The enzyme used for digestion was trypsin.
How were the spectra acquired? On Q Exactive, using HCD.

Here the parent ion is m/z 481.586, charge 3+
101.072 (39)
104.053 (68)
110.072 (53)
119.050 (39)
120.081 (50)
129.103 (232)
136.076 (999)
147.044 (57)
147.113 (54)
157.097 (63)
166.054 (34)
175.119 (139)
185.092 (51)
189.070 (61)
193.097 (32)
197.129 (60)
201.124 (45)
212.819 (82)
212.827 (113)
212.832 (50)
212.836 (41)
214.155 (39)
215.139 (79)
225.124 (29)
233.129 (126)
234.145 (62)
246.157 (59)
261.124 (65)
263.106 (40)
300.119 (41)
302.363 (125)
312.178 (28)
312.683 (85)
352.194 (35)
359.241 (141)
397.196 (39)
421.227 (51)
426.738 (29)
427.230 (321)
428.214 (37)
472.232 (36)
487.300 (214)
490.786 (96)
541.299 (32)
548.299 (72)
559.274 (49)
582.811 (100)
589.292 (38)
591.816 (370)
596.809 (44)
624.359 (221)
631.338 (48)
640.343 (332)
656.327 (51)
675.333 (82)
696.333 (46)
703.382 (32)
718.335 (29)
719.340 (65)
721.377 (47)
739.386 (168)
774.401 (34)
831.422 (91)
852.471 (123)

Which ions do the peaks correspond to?
- 175.119: y1
- 246.157: y2
- 359.241: y3
- 487.300: y4
- 624.359: y5
- 312.683: y5++
- 739.386: y6
- 852.471: y7
- 426.738: y7++
- 490.786: y8++
- 548.299: y9++
- 591.816: y10++
- 640.343: y11++
- 427.230: y11+++
- 261.124: b2
- 721.377: y6-H2O
- 582.811: y10-H2O++
- 631.338: y11-H2O++
- 233.129: a2
- 157.097: internal PS-CO
- 185.092: internal PS
- 300.119: internal PSD
- 428.214: internal PSDK
- 541.299: internal PSDKL
- 656.327: internal PSDKLD
- 101.072: Imm-Q
- 110.072: Imm-H
- 136.076: Imm-Y

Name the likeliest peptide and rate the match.
1) YPSDKLDHQLAR (99%)